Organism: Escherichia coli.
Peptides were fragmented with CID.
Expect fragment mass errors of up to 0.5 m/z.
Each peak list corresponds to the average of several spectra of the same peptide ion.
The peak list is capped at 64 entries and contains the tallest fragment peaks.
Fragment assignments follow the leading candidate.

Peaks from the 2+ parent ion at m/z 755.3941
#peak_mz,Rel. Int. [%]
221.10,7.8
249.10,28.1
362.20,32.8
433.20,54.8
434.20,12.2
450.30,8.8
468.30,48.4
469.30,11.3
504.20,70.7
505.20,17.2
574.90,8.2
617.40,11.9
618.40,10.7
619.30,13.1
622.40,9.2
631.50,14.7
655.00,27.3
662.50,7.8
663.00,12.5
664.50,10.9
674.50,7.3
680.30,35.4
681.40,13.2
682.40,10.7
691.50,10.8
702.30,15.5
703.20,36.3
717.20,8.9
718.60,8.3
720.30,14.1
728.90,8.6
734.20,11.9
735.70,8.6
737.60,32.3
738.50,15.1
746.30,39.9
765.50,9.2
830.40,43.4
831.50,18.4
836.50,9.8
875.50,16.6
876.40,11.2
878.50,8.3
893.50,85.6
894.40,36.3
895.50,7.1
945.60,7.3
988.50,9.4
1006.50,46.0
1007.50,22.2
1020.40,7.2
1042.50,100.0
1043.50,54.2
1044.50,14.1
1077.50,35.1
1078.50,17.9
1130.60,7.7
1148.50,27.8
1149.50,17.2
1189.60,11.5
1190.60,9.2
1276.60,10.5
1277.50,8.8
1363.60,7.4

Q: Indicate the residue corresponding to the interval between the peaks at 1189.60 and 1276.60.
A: The interval measures 87.00 and matches serine (S), residue mass 87.03.

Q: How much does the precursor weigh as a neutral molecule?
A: First m/z − 1.00728, then × 2: 1508.774 Da.

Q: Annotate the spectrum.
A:
468.30  y4
680.30  y6
836.50  y7
893.50  y8
1006.50  y9
1077.50  y10
1148.50  y11
574.90  y11++
631.50  y12++
249.10  b2
362.20  b3
433.20  b4
504.20  b5
617.40  b6
674.50  b7
830.40  b8
1042.50  b10
1189.60  b11
1276.60  b12
1363.60  b13
450.30  y4-H2O
988.50  y9-H2O
1130.60  y11-H2O
221.10  a2
746.30  prec-H2O++
434.20  b4 isotope
469.30  y4 isotope
505.20  b5 isotope
681.40  y6 isotope
831.50  b8 isotope
894.40  y8 isotope
1007.50  y9 isotope
1043.50  b10 isotope
1078.50  y10 isotope
1149.50  y11 isotope
1190.60  b11 isotope
1277.50  b12 isotope

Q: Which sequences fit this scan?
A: Q[Gln->pyro-Glu]HIAALGRPDFSSK, probability 0.99

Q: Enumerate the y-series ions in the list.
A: y4, y6, y7, y8, y9, y10, y11 and y12.

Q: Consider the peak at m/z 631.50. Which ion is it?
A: m/z 631.50 represents y12++, namely the last 12 residues (IAALGRPDFSSK), charge 2+.